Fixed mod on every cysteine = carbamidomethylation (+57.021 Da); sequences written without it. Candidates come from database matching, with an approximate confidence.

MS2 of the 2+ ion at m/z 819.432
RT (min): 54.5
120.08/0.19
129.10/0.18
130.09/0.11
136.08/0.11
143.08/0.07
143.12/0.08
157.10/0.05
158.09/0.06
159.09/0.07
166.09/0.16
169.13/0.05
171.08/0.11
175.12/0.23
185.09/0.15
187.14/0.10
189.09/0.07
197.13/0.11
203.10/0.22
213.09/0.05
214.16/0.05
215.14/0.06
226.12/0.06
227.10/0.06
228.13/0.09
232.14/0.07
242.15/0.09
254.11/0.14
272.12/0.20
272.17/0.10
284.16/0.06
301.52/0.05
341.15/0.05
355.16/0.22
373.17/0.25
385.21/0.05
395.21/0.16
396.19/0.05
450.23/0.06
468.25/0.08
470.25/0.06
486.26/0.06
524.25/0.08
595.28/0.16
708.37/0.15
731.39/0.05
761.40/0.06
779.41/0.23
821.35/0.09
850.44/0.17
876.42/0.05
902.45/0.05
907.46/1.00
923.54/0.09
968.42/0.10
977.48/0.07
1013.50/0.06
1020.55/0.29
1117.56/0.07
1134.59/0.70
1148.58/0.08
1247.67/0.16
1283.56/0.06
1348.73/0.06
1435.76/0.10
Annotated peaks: 907.46 y9, 1134.59 y11, 1020.55 y10, 373.17 b4-H2O, 175.12 y1, 779.41 y7, 203.10 b2, 272.12 b3-H2O, 850.44 y8, 395.21 y3, 595.28 y5, 1247.67 y12, 708.37 y6, 185.09 b2-H2O, 197.13 internal TI-H2O, 171.08 internal TS-H2O, 136.08 imm. Y, 1435.76 y14, 187.14 internal TI-CO, 228.13 internal IN, 242.15 internal LGA, 524.25 y4, 1117.56 y11-NH3, 143.08 internal AA, 232.14 y2, 189.09 internal TS, 1348.73 y13, 215.14 internal TI, 486.26 b5-H2O, 761.40 y7-H2O, 158.09 y1-NH3, 385.21 internal ALAE
Putative IDs: {"TTSTINLGAALAEYGR": "99%"}
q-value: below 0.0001 | Protein match: ParA family protein (OGH68_07655, A0ABY6IHD8) | Position in protein: 142-157 | Species: Streptomyces peucetius | Measured neutral mass: 1636.849 Da | Order not shown by the fragments: none

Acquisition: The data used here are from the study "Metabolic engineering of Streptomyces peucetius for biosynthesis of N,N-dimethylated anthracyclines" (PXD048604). Derived from Streptomyces peucetius subsp. caesius. Cleavage enzyme: trypsin. Measured on Q Exactive HF (HCD).